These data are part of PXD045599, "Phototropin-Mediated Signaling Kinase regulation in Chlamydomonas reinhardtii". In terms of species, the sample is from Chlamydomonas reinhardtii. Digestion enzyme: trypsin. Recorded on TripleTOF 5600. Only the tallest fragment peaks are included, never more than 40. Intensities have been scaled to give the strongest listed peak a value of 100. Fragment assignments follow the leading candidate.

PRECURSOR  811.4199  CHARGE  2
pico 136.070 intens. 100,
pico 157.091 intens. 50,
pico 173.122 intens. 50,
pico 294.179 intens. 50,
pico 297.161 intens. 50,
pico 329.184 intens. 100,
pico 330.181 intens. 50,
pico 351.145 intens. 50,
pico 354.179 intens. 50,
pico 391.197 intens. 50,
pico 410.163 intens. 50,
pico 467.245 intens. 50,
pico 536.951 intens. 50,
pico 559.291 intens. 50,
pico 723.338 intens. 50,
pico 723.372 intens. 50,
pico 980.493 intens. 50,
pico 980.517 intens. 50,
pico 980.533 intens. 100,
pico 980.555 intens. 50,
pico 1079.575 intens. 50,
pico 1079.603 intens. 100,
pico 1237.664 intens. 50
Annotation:
mz,ion
294.179,y(2)
723.372,y(7)
980.493,y(10)
1079.575,y(11)
1237.664,y(13)
391.197,y(3)-H2O
329.184,int LSGA
Plausible peptides:
1. GVEVSAVGLSGAVSDFK (good, 90%)
Formula: C71H116N18O25
Precursor mass error: -6.6 ppm
Share of listed intensity explained: 30%
Measured neutral mass: 1620.825 Da
Order not shown by the fragments: G1-V4, S5-A6, G8-S10, G11-D15, F16-K17